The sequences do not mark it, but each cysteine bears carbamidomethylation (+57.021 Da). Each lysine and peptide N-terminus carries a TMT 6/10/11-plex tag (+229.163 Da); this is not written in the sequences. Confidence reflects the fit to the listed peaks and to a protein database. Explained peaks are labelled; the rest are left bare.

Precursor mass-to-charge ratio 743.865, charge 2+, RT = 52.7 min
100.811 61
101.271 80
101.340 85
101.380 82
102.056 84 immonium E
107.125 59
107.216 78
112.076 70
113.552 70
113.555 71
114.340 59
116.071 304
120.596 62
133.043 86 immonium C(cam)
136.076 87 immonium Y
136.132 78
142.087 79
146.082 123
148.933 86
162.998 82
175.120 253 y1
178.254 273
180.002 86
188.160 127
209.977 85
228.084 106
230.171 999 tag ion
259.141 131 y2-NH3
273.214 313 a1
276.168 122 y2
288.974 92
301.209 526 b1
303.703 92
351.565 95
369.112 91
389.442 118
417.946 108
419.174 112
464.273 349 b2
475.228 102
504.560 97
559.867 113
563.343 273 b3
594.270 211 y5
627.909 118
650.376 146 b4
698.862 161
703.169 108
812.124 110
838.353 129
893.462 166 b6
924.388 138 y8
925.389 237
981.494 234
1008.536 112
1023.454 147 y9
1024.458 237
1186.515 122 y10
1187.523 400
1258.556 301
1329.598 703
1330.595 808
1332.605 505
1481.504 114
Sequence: AYVSNESACTR, 99%
Modified residues: only the fixed ones; Elemental formula: C58[13C]4H100N17[15N]O22S; Calculated monoisotopic mass: 1485.7085 Da; Bonds covered: 7 of 10; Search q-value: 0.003; Protein: 4Fe-4S ferredoxin iron-sulfur binding domain protein (Dhaf_1530, B8FP57); Protein's organism: Desulfitobacterium hafniense; Stretches of unproven order: N5-E6, S7-C9

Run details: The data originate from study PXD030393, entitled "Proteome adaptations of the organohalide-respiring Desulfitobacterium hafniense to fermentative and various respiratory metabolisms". The sample was prepared from Desulfitobacterium hafniense DCB-2. The enzyme used for digestion was trypsin. MS/MS on Orbitrap Fusion Lumos, fragmentation by HCD.